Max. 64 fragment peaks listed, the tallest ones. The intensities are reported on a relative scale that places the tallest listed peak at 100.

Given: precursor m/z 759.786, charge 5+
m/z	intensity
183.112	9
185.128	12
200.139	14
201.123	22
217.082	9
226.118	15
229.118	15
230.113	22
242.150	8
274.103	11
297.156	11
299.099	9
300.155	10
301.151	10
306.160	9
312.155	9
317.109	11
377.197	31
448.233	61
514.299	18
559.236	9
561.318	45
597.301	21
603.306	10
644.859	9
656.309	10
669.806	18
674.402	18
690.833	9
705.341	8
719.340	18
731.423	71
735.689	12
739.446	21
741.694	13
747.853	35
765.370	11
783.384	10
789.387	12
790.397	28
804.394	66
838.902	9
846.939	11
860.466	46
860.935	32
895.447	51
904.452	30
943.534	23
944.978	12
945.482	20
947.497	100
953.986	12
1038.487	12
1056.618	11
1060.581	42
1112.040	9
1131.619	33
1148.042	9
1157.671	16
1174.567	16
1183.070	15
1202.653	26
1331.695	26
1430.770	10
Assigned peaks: 306.160 = y2, 377.197 = y3, 448.233 = y4, 561.318 = y5, 674.402 = y6, 731.423 = y7, 860.466 = y8, 947.497 = y9, 1060.581 = y10, 1131.619 = y11, 1202.653 = y12, 1331.695 = y13, 1430.770 = y14, 944.978 = y20++, 200.139 = b2, 559.236 = b5, 1038.487 = b10, 669.806 = b12++, 719.340 = b13++, 747.853 = b14++, 804.394 = b15++, 860.935 = b16++, 904.452 = b17++, 603.306 = b17+++, 953.986 = b18++, 1112.040 = b22++, 741.694 = b22+++, 765.370 = b23+++, 1183.070 = b24++, 183.112 = b2-NH3, 297.156 = b3-H2O, 895.447 = b17-H2O++, 945.482 = b18-NH3++, 1174.567 = b24-NH3++, 185.128 = int. AL, 201.123 = int. LS, 217.082 = int. SE, 229.118 = int. VE, 230.113 = int. AGT, 242.150 = int. AAV, 274.103 = int. SDA, 300.155 = int. AVE, 301.151 = int. SVGG, 317.109 = int. GGSD
Putative peptide: AKDEDAGTLHHYVGLLSVGGSDAAVEAALSEGLLAAMR
Conf.: almost certain
Share of listed intensity explained: 80%
Backbone bonds with an ion: 25 of 37
From protein: Alpha-1,4-glucan:maltose-1-phosphate maltosyltransferase (glgE, Q8KAR6)
Species: Chlorobaculum tepidum
Stretches of unproven order: A1-K2, D3-D5, A6-H10, H11-Y12, G19-D22, M37-R38

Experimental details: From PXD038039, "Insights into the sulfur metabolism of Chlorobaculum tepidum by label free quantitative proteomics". Organism: Chlorobaculum tepidum TLS. Label-free proteomics of the green sulfur bacterium Chlorobaculum tepidum at different metabolic states: sulfur production (10 h), start (20 h) and end (40 h) of sulfur consumption after incubation. Whole cell lysates and purified extracellular sulfur globules were analysed. Experimental condition: material: whole cell lysate; time: 20 hours post incubation. Enzymatic digestion was performed using trypsin. The fragments were produced by HCD.